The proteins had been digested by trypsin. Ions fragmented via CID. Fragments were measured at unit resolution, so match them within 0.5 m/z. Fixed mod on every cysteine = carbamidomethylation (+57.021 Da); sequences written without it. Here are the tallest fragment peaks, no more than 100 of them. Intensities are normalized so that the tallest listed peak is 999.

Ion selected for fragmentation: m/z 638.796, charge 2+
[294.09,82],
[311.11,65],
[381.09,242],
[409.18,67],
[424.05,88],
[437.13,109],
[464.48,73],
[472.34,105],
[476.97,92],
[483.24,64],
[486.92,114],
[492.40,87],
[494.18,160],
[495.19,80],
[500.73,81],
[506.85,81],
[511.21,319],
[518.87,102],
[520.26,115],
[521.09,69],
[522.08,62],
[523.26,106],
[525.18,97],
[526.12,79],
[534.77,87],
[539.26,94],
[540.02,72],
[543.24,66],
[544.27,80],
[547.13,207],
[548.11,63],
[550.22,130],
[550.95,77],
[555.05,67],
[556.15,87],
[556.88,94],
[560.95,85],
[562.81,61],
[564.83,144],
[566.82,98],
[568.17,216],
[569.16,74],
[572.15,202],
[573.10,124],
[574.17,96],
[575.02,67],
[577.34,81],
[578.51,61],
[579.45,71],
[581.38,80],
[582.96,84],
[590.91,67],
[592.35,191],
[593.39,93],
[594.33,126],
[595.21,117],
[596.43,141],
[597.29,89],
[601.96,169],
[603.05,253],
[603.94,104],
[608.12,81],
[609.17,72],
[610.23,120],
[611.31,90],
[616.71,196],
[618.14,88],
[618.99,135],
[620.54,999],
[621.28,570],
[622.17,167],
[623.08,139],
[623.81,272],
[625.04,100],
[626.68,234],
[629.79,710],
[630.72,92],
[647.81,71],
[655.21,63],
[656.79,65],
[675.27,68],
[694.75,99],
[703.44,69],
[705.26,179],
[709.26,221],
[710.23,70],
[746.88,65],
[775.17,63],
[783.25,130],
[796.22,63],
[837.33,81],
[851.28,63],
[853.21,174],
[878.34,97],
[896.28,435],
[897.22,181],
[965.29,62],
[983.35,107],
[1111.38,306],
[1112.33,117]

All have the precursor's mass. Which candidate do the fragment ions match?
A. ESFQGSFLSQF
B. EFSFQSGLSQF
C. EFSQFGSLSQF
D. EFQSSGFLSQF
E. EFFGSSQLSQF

EFFGSSQLSQF, candidate E.

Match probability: 99%
Peak identities: 294.09 is y2 | 381.09 is y3 | 424.05 is b3 | 494.18 is y4 | 568.17 is b5 | 569.16 is b5 isotope | 629.79 is parent-H2O++ | 655.21 is b6 | 709.26 is y6 | 710.23 is y6 isotope | 783.25 is b7 | 796.22 is y7 | 853.21 is y8 | 878.34 is b8-H2O | 896.28 is b8 | 897.22 is b8 isotope | 965.29 is b9-H2O | 983.35 is b9 | 1111.38 is b10 | 1112.33 is b10 isotope